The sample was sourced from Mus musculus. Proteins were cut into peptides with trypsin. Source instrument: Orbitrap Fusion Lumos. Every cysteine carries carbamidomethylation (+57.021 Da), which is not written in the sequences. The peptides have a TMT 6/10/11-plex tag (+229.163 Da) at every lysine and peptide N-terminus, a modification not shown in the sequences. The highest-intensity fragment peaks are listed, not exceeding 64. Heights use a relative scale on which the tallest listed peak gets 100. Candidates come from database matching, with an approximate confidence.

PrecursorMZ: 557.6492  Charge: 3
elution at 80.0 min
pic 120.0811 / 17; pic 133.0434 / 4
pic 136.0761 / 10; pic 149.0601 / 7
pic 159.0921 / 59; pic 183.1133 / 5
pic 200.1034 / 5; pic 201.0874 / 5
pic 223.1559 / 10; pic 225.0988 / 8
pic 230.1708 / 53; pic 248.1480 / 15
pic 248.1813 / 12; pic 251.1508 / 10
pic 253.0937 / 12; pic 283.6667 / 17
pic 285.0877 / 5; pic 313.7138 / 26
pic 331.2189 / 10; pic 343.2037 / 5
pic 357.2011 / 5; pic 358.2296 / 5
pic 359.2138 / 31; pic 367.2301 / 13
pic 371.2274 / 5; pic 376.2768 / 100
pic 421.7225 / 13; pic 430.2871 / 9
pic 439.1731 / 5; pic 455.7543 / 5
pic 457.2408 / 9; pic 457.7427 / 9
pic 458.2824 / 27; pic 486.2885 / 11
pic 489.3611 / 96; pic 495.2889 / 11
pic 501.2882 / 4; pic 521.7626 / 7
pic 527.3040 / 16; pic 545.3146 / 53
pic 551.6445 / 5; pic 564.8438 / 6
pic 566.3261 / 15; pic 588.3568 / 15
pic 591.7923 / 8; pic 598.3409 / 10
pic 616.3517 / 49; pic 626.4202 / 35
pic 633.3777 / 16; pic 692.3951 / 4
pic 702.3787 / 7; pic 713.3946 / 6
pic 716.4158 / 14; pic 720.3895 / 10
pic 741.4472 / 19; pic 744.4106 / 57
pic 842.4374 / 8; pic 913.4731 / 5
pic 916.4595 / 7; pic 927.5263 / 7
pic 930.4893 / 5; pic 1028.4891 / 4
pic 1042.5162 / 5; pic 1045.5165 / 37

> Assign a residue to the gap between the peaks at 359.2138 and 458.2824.
The residue matching the gap of 99.0686 is valine (V), residue mass 99.0684.

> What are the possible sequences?
1. EVSAQWDHLK (99%)

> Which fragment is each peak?
y1+ = 376.2768 | y2+ = 489.3611 | imm W = 159.0921 | b5+ = 744.4106 | b3+ = 545.3146 | tag ion = 230.1708 | b4+ = 616.3517 | b7+ = 1045.5165 | y3+ = 626.4202 | b1+ = 359.2138 | b2+ = 458.2824 | y3++ = 313.7138 | y4+ = 741.4472 | b3-H2O+ = 527.3040 | a4+ = 588.3568 | a5+ = 716.4158 | int(DH) = 253.0937 | int(HL-CO) = 223.1559 | a1+ = 331.2189 | b4-H2O+ = 598.3409 | int(HL) = 251.1508 | a2+ = 430.2871 | int(DH-CO) = 225.0988 | b8++ = 591.7923 | y5+ = 927.5263 | y4++ = 371.2274 | y5-NH3++ = 455.7543 | int(AQ) = 200.1034 | int(WDH) = 439.1731 | b6+ = 930.4893 | precursor-H2O+++ = 551.6445 | b7-NH3+ = 1028.4891

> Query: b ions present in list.
b1, b2, b3, b4, b5, b6, b7 and b8.